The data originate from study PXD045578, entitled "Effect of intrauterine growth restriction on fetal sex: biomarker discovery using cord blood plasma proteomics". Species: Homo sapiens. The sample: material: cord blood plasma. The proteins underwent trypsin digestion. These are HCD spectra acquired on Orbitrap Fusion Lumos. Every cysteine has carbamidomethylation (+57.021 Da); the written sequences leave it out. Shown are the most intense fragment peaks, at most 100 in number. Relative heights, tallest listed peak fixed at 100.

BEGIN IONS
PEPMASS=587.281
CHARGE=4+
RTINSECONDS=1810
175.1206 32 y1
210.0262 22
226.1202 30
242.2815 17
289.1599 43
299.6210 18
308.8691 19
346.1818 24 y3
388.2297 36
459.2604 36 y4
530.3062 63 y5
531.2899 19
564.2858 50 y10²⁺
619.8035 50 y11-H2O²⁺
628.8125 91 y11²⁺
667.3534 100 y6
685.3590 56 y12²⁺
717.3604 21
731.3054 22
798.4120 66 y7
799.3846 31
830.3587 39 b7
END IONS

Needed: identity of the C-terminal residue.
That is arginine (R).

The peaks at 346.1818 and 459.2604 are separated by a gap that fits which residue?
Observed 113.0786, residue mass 113.0841, matched to leucine or isoleucine (L/I).

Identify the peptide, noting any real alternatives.
VNKDDEEFIESNKMHAINGR
ID confidence: almost certain, 99%